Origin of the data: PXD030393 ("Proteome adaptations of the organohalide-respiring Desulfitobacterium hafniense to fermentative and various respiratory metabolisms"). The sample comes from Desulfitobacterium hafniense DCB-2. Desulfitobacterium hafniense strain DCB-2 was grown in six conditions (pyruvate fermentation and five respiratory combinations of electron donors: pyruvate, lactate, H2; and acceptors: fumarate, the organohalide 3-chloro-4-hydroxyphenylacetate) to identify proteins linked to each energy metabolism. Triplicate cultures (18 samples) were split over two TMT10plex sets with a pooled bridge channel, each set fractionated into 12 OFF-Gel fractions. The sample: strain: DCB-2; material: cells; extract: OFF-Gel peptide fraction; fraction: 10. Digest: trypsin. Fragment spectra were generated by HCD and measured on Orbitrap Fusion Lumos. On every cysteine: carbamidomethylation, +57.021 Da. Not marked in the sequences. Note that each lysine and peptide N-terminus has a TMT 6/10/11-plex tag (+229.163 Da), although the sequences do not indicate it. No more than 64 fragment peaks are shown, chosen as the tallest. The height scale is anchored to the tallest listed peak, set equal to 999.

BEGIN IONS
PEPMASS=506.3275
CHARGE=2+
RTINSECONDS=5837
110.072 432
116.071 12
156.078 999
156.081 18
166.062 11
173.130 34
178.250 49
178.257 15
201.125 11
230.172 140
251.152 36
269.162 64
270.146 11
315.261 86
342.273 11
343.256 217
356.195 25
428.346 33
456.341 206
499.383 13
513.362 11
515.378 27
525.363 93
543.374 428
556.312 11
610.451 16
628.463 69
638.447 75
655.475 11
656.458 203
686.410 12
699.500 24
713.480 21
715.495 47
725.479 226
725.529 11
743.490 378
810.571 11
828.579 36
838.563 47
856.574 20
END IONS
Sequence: LISISLH
Est. probability: 0.99
Modified residues: only the fixed ones
Elemental formula: C44[13C]4H83N10[15N]O12
Monoisotopic mass: 1010.6327 Da
Precursor error: +7.6 ppm
Bonds covered: 6 of 6
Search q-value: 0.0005
Organism: Desulfitobacterium hafniense
Specificity: one end was not made by the enzyme
Residues the ladder does not order: none
Assigned peaks:
y1: 156.078
y2: 269.162
y3: 356.195
y5: 556.312
b1: 343.256
b2: 456.341
b3: 543.374
b4: 656.458
b5: 743.490
b6: 856.574
y2-H2O: 251.152
b3-H2O: 525.363
b4-H2O: 638.447
b5-H2O: 725.479
b6-H2O: 838.563
a1: 315.261
a2: 428.346
a3: 515.378
a4: 628.463
a5: 715.495
a6: 828.579
internal-IS-CO: 173.130
internal-IS: 201.125
immonium H: 110.072
intact tag: 230.172